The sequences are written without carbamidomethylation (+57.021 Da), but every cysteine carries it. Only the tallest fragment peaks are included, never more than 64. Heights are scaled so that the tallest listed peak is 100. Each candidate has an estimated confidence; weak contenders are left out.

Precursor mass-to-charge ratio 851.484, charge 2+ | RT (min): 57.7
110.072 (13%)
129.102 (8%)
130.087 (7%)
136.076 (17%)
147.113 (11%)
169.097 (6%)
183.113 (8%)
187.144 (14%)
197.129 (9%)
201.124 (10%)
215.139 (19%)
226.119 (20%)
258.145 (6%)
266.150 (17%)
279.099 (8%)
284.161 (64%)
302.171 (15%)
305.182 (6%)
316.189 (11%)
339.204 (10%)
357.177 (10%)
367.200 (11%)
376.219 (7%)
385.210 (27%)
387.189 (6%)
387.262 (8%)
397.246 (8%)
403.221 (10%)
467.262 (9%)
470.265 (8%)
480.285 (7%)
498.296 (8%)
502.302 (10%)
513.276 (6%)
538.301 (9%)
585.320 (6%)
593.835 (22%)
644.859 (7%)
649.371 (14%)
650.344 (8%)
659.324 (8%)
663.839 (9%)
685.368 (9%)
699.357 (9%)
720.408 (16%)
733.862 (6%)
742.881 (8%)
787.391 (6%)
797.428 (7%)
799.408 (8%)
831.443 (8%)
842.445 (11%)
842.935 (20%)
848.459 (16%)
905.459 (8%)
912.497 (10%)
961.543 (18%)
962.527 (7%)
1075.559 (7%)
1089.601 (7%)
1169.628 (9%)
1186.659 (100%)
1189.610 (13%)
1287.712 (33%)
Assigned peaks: 1186.659 y10; 284.161 b3-H2O; 1287.712 y11; 593.835 y10^2; 226.119 int. PQ; 215.139 int. TI; 961.543 y8; 848.459 y7; 720.408 y6; 302.171 b3; 187.144 int. TI-CO; 649.371 y5; 147.113 y1; 316.189 int. TIT; 339.204 int. PQI; 403.221 int. STIT; 502.302 y4; 201.124 b2; 197.129 int. TI-H2O; 685.368 int. PQIQAF; 1169.628 y10-NH3; 467.262 int. PQIQ; 538.301 int. PQIQA; 397.246 b4-H2O; 498.296 b5-H2O; 183.113 b2-H2O; 129.102 y1-H2O; 831.443 y7-NH3; 130.087 y1-NH3; 1089.601 y9; 585.320 y10-NH3^2; 258.145 y2-NH3
Peptide: ISTITPQIQAFNLQK, 99%
Mods: none
Elemental formula: C77H128N20O23
Explained intensity: 63%
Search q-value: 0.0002
Order taken from the database: I1-S2, N12-Q14

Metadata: This one is from Homo sapiens. The proteins underwent trypsin digestion. The spectra come from LTQ Orbitrap, and fragmentation was by HCD.